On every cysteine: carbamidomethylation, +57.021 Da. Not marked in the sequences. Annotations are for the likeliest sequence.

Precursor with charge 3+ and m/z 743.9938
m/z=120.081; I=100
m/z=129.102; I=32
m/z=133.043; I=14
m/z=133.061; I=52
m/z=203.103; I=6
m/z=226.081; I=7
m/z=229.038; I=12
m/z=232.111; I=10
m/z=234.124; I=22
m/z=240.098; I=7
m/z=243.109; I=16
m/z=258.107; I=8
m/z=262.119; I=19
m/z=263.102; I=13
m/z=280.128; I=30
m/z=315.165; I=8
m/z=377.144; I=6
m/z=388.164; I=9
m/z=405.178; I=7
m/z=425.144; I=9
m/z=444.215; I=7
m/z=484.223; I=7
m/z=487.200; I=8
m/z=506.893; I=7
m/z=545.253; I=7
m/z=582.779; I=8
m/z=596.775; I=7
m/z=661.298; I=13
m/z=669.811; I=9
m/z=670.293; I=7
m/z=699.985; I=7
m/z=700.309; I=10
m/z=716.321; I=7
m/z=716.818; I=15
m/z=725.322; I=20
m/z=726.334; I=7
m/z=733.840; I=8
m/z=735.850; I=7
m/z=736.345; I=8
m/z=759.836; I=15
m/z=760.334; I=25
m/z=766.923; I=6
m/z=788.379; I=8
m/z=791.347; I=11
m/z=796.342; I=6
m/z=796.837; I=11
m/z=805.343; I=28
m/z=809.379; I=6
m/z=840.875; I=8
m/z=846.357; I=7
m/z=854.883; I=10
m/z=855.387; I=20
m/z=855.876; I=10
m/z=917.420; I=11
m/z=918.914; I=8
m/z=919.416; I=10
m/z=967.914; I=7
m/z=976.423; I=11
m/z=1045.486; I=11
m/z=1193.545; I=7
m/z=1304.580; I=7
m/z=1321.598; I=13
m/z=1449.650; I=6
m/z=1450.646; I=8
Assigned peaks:
imm. F	120.081
y1	133.061
y2	280.128
b13^2	805.343
b12^2	725.322
b14^2 isotope	855.387
y2-H2O	262.119
int(QN)	243.109
b12-NH3^2	716.818
imm. C(cam)	133.043
y2-NH3	263.102
b11	1321.598
b11^2	661.298
b8	917.420
b13-NH3^2	796.837
b9	1045.486
b15^2 isotope	919.416
b14^2	854.883
int(QCV)	388.164
int(EQ)	258.107
b3	315.165
b12 isotope	1450.646
b7	788.379
b15^2	918.914
int(EQF)	405.178
b11-NH3	1304.580
int(EQ-H2O)	240.098
b10^2	596.775
b4	444.215
b12-H2O^2	716.321
b14-NH3^2	846.357
b5	545.253
b12	1449.650
b13-H2O^2	796.342
y3-NH3	377.144
Putative peptide: KADETKDEQFEQCVQNFN
Assignment confidence: 0.99
Mods: only the fixed ones | Elemental formula: C93H140N26O36S | Share of listed intensity explained: 64% | Bond coverage: 14 of 17 | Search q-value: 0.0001 | Organism: Homo sapiens

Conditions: The sample derives from Homo sapiens. Recorded for this sample: material: frontal cortex; clinical group: Alzheimer's disease. Digestion: Lys-N. Instrument and fragmentation method: Orbitrap Eclipse, HCD.